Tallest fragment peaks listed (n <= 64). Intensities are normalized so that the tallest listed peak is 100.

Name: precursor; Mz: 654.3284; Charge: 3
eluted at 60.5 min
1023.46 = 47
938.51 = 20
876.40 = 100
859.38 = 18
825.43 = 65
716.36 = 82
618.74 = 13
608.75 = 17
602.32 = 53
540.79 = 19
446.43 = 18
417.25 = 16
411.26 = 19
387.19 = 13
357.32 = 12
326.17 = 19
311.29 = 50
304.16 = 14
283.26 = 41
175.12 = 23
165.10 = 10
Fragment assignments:
175.12: y1 +R
304.16: y2 +E
417.25: y3 +I
602.32: y5 +GQ
716.36: y6 +N
876.40: y7 +C(+57.02)
1023.46: y8 +F
326.17: b3 +LPD
825.43: b8
938.51: b9 +L
859.38: y7-NH3
387.19: int. ISDA
Likeliest peptide: LPDLISDALFC(+57.02)NGQIER (near certain)
Molecular formula: C85H137N23O28S
Calculated monoisotopic mass: 1959.9724 Da
Precursor error: -4.6 ppm
Intensity explained: 70%
Bond coverage: 9 of 16
Protein match: Neurexin-1 (Nrxn1, Q9CS84)
Taxon: Mus musculus
Neutral mass: 1959.963 Da

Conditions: Organism(s): Mus musculus. Conditions of this sample: medium: heavy lysine (13C6-lysine) diet. Proteolysis: trypsin. Spectra were recorded on Q Exactive using HCD fragmentation.